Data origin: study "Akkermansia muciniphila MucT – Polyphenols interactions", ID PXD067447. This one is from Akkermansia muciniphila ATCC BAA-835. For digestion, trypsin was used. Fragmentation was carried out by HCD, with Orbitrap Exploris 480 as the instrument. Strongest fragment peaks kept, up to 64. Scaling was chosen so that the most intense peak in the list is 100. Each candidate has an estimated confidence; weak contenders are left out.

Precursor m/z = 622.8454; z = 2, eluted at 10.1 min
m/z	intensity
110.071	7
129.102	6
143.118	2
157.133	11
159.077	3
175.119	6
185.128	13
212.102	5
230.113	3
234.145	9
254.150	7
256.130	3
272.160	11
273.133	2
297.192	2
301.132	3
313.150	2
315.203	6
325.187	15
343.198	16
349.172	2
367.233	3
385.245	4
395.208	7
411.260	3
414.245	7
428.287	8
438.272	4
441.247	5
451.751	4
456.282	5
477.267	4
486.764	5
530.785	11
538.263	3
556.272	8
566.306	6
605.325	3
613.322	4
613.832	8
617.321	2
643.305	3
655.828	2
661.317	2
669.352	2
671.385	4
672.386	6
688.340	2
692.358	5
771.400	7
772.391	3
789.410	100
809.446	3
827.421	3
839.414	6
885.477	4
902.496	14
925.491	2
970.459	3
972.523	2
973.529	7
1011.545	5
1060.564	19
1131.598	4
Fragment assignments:
y(2) +SK	234.15
y(3) +D	349.17
y(4) +K	477.27
y(5) +Q	605.33
y(6) +S	692.36
y(7) +P	789.41
y(7)++	395.21
y(8) +L	902.50
y(8)++	451.75
y(9) +A	973.53
y(10) +S	1060.56
y(10)++	530.79
y(11) +A	1131.60
y(11)++	566.31
b(2) +LA	185.13
b(3) +S	272.16
b(4) +A	343.20
b(5) +L	456.28
b(10)	1011.55
y(1)-H2O	129.10
y(7)-H2O	771.40
b(3)-H2O	254.15
b(4)-H2O	325.19
b(5)-H2O	438.27
a(2)	157.13
a(4)	315.20
a(5)	428.29
internal AS	159.08
internal ASA-H2O	212.10
internal ASA	230.11
internal PSQ	313.15
internal PSQK	441.25
internal PSQKD	556.27
internal PSQKDS	643.31
Potential peptides:
* LASALPSQKDSK, 99%
Formula: C53H93N15O19 | Monoisotopic mass: 1243.6772 Da | Explained intensity: 76% | Source protein: Vitamin B12-dependent ribonucleotide reductase (Amuc_1970, B2UNR7) | Position in protein: 601-612 | Residues whose order the peaks leave open: S11-K12